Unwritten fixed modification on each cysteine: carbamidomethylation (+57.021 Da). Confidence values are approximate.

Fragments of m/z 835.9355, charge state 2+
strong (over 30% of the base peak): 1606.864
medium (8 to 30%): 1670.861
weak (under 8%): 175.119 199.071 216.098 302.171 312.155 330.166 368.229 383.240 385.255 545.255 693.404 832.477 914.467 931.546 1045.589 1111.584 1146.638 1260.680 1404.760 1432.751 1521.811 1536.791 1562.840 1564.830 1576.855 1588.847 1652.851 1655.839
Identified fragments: 175.119: y1+ | 199.071: b2-H2O+ | 302.171: a3+ | 312.155: b3-H2O+ | 330.166: b3+ | 368.229: y3-NH3+ | 385.255: y3+ | 545.255: b5+ | 693.404: y6-CH4SO+ | 914.467: b8+ | 1432.751: b13-CH4SO+ | 1670.861: prec+
Top hit: (ac)-SSLNTNVRPQM(ox)PLR [0.90]
PTMs: acetylation on the N-terminus and oxidation on M11
Calculated monoisotopic mass: 1669.8570 Da
Intensity explained: 25%
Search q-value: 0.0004
Residues the ladder does not order: S1-L3, N4-T5, N6-R8, P9-M11, P12-L13

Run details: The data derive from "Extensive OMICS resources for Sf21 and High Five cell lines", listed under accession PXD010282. The study's record names Spodoptera frugiperda and Trichoplusia ni. The peptides result from digestion with trypsin. Fragment peaks have been charge-reduced to 1+ wherever their charge could be determined.